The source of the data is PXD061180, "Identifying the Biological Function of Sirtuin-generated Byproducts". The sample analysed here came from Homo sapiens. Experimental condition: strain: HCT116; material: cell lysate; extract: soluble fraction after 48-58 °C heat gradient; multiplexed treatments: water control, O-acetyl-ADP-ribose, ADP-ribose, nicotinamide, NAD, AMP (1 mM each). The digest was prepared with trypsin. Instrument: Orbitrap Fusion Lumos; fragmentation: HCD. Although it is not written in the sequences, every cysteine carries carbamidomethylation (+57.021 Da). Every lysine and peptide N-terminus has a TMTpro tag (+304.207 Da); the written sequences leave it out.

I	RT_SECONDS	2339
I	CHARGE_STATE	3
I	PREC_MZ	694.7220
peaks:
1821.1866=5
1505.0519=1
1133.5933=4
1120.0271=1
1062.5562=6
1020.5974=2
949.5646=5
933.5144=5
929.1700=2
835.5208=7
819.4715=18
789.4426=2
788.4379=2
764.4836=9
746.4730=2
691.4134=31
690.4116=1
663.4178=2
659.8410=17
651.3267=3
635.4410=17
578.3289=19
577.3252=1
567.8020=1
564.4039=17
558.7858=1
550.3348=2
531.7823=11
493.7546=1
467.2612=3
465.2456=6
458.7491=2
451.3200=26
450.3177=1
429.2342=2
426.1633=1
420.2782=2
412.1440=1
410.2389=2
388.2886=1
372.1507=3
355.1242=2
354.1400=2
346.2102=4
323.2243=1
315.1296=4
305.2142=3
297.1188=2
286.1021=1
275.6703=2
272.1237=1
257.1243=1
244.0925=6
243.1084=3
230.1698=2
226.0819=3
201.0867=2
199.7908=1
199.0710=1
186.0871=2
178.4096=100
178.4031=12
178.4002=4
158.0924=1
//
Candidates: {"CIIQNEANAEALK": 0.99}
Modified residues: only the fixed ones
Molecular formula: C77[13C]14H154N20[15N]4O28S
Mass error: +0.3 ppm
Intensity explained: 52%
From protein: RELT-like protein 2 (RELL2, Q8NC24)
Protein positions: 78-90
Species: Homo sapiens
Peak annotations: 451.3200 y1, 564.4039 y2, 635.4410 y3, 764.4836 y4, 835.5208 y5, 949.5646 y6, 1020.5974 y7, 465.2456 b1, 578.3289 b2, 691.4134 b3, 819.4715 b4, 933.5144 b5, 1062.5562 b6, 1133.5933 b7, 746.4730 y4-H2O, 550.3348 a2, 663.4178 a3, 158.0924 int(AN-CO), 186.0871 int(AN), 201.0867 int(EA), 226.0819 int(NE-H2O), 243.1084 int(QN), 244.0925 int(NE), 257.1243 int(ANA), 272.1237 int(AEA), 297.1188 int(NEA-H2O), 315.1296 int(NEA), 354.1400 int(QNE-H2O), 372.1507 int(QNE), 305.2142 tag ion